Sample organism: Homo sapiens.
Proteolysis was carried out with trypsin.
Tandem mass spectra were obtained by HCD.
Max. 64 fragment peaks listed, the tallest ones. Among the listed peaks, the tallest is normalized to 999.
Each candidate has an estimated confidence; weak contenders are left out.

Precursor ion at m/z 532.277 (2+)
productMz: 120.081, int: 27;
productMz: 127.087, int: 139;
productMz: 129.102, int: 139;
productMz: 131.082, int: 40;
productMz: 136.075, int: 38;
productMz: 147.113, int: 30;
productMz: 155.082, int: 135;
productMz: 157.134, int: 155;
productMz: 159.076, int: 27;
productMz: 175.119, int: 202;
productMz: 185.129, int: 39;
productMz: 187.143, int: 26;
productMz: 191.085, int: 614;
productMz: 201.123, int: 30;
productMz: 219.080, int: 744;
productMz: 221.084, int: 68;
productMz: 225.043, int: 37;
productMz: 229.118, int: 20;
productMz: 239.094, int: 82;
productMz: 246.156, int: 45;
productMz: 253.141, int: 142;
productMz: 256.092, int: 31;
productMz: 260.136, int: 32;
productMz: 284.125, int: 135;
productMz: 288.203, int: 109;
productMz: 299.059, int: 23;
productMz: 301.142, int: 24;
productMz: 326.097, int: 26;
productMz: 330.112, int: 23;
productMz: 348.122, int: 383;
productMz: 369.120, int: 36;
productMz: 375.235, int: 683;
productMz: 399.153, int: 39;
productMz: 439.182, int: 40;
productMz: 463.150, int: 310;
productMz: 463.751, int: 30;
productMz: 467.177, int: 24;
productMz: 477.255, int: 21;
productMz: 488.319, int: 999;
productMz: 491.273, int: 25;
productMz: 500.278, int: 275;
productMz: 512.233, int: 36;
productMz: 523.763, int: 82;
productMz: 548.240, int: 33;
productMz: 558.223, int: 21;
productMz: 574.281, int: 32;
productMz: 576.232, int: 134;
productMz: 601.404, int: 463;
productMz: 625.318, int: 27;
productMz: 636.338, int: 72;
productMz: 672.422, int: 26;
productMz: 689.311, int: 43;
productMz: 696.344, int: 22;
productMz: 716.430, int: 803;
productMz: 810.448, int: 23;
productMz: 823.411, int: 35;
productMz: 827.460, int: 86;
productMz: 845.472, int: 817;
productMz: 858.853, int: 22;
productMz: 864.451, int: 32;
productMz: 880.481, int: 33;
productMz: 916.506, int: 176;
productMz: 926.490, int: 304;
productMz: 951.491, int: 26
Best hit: M(ox)AEDILSLR, probability 0.99
PTMs: oxidation on M1
Elemental formula: C44H78N12O16S
Theoretical neutral mass: 1062.5379 Da
Explained intensity: 79%
Backbone bonds with an ion: 8 of 8
Species: Homo sapiens
Neutral mass: 1062.539 Da
Matched peaks:
mz,ion
175.12,y1
288.20,y2
375.24,y3
488.32,y4
601.40,y5
716.43,y6
845.47,y7
916.51,y8
219.08,b2
348.12,b3
463.15,b4
576.23,b5
689.31,b6
827.46,y7-H2O
155.08,b2-CH4SO
284.13,b3-CH4SO
330.11,b3-H2O
399.15,b4-CH4SO
512.23,b5-CH4SO
558.22,b5-H2O
625.32,b6-CH4SO
191.09,a2
548.24,a5
500.28,parent-CH4SO++
523.76,parent-NH3++
201.12,internal LS
229.12,internal DI